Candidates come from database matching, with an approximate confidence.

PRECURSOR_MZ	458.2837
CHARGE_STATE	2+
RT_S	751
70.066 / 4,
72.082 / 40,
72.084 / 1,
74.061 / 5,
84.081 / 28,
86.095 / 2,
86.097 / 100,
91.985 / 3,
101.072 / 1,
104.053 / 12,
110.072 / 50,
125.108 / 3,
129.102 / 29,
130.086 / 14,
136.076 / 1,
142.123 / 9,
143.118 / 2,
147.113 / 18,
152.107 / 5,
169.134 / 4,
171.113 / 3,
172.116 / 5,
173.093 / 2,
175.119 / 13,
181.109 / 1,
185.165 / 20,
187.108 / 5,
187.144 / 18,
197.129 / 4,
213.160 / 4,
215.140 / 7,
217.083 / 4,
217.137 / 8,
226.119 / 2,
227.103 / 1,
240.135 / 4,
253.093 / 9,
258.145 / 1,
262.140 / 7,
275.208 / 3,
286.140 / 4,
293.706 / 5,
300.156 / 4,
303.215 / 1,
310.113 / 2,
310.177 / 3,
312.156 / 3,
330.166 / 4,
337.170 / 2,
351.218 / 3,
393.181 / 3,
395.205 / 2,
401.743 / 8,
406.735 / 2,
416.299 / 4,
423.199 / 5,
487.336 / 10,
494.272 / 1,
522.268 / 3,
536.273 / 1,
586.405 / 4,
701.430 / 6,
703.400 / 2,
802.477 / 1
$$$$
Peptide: LTDVAIKR 0.90
Chemical formula: C40H74N12O12 | Monoisotopic mass: 914.5549 Da | Precursor error: -2.3 ppm | Share of listed intensity explained: 51% | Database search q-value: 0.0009 | Observed mass: 914.553 Da | Stretches of unproven order: none
Fragment assignments: immonium V at 72.082 | immonium T at 74.061 | immonium K-NH3 at 84.081 | immonium L/I at 86.097 | internal VA-CO at 143.118 | internal VA at 171.113 | y(1) at 175.119 | a(2) at 187.144 | b(2)-H2O at 197.129 | b(2) at 215.140 | internal TD at 217.083 | internal DVA at 286.140 | y(5)++ at 293.706 | y(2) at 303.215 | b(3)-H2O at 312.156 | b(3) at 330.166 | y(6)++ at 351.218 | y(7)++ at 401.743 | y(3) at 416.299 | y(4) at 487.336 | y(5) at 586.405 | y(6) at 701.430 | y(7) at 802.477

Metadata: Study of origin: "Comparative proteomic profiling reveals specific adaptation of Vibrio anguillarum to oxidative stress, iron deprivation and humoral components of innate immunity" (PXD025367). The material is from Vibrio anguillarum. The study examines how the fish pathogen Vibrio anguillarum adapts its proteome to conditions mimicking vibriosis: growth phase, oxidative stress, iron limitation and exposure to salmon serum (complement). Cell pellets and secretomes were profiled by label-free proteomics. The proteins had been digested by trypsin. How were the spectra acquired? On Q Exactive, using HCD.